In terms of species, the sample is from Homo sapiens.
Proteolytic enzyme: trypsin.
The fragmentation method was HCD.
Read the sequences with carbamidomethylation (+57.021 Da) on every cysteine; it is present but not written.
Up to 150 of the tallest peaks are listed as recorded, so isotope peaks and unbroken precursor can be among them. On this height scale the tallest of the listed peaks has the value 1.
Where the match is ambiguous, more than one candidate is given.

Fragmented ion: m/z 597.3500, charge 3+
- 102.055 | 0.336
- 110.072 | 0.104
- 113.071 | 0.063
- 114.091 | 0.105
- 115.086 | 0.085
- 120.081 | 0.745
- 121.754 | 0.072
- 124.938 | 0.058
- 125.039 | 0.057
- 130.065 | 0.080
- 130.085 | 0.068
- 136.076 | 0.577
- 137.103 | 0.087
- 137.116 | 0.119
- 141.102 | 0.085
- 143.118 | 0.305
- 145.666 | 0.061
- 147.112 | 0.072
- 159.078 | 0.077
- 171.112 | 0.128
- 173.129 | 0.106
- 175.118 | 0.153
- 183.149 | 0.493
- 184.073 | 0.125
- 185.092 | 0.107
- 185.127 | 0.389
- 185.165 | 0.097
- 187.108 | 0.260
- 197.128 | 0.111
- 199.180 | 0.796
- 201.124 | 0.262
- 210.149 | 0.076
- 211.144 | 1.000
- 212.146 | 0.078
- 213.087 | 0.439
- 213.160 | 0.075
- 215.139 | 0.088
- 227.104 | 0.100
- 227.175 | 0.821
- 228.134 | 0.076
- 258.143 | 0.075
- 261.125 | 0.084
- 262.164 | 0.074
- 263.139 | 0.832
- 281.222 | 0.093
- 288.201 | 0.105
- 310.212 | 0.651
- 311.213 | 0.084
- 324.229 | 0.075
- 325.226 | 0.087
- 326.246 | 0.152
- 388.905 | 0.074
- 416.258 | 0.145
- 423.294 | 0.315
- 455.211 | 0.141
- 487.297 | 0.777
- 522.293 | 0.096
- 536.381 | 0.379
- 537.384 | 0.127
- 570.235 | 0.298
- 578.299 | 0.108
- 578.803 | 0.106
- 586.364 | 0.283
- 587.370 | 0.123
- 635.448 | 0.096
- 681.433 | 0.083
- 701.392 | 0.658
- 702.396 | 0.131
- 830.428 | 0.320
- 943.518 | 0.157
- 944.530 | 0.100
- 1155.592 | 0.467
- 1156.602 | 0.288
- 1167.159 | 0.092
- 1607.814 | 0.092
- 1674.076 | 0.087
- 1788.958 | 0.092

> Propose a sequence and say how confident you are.
  LLVPLVPDLQ[Deamidated]DVAQLR (confidence 0.99)

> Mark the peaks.
* 227.175 = b2
* 199.180 = a2
* 487.297 = y4
* 701.392 = y6
* 310.212 = internal LVP
* 1155.592 = y10
* 536.381 = b5
* 830.428 = y7
* 423.294 = b4
* 570.235 = internal PDLQ[Deamidated]D
* 1156.602 = y10 isotope
* 586.364 = y5
* 943.518 = y8
* 175.118 = y1
* 326.246 = b3
* 416.258 = y3
* 455.211 = internal PDLQ[Deamidated]
* 702.396 = y6 isotope
* 537.384 = b5 isotope
* 587.370 = y5 isotope
* 578.299 = y10++
* 578.803 = y10++ isotope
* 288.201 = y2
* 944.530 = y8 isotope
* 635.448 = b6
* 522.293 = internal PLVPD
* 311.213 = internal LVP isotope

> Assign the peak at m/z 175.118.
The identity of the m/z 175.118 peak is y1: the last residue (R), charge 1+.